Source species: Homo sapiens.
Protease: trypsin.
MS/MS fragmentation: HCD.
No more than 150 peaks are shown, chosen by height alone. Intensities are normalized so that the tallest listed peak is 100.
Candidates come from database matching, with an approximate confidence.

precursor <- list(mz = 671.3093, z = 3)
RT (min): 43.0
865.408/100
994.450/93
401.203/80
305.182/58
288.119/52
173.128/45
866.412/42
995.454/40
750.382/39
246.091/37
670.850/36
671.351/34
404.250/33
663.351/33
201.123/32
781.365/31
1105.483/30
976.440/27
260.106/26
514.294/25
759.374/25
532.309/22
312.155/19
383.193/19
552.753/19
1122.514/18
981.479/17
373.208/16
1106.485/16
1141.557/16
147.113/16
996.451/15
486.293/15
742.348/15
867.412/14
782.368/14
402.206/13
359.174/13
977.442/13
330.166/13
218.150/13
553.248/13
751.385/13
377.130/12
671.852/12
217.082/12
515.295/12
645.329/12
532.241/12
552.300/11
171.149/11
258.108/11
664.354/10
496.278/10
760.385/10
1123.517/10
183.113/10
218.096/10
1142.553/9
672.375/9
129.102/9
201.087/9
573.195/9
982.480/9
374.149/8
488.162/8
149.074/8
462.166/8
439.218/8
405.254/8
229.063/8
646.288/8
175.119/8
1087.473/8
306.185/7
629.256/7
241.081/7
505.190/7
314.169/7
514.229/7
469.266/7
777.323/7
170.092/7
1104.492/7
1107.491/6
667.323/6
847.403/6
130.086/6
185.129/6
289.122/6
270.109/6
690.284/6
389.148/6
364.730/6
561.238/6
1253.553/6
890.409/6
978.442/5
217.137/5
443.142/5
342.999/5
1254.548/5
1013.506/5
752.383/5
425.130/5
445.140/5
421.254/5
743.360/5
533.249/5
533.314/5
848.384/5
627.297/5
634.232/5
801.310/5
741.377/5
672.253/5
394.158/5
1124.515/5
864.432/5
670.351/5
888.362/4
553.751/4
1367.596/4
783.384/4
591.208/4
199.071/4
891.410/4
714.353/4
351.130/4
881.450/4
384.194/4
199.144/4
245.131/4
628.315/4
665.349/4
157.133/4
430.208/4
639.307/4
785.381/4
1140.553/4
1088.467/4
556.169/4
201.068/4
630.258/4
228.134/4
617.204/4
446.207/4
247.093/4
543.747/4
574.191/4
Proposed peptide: ISEAIMNMQEN[+0.9840]SMQVSAK (prob. 0.99)
Elemental formula: C81H138N22O31S3; Monoisotopic mass: 2010.9060 Da; Precursor mass error: +0.0 ppm; Matched intensity: 73%; Bonds covered: 16 of 17; Order not shown by the fragments: I1-S2
Fragment assignments: y1-H2O 129.102, y1-NH3 130.086, y1 147.113, int AI-CO 157.133, a2 173.128, b2-H2O 183.113, int AI 185.129, int SE-H2O 199.071, int EA 201.087, b2 201.123, int SE 217.082, int IM-CO 217.137, int MN-CO 218.096, y2 218.150, int QV 228.134, int IM 245.131, int MN 246.091, int MN 13C 247.093, int QE 258.108, int MQ 260.106, int SEA-H2O 270.109, int SEA 288.119, int SEA 13C 289.122, y3 305.182, y3 13C 306.185, b3-H2O 312.155, int EAI 314.169, b3 330.166, int IMN 359.174, a4 373.208, int NMQ 374.149, int MNM 377.130, b4-H2O 383.193, b4-H2O 13C 384.194, int MQE 389.148, b4 401.203, b4 13C 402.206, y4 404.250, y4 13C 405.254, int SMQV 446.207, int N[+0.9840]SMQ 462.166, a5 486.293, b5-H2O 496.278, int MNMQ 505.190, b5 514.294, b5 13C 515.295, y5 532.309, y5 13C 533.314, y10-H2O 2+ 552.753, b6 645.329, y6 663.351, y6 13C 664.354, b7-NH3 742.348, y7 750.382, y7 13C 751.385, y7 13C2 752.383, b7 759.374, b7 13C 760.385, y8-H2O 847.403, y8-NH3 848.384, y8 865.408, y8 13C 866.412, y8 13C2 867.412, b8 890.409, b8 13C 891.410, y9-H2O 976.440, y9-H2O 13C 977.442, y9-H2O 13C2 978.442, y9 994.450, y9 13C 995.454, y9 13C2 996.451, y10-H2O 1104.492, y10-NH3 1105.483, y10-NH3 13C 1106.485, y10-NH3 13C2 1107.491, y10 1122.514, y10 13C 1123.517, y10 13C2 1124.515, y11 1253.553, y11 13C 1254.548, y12 1367.596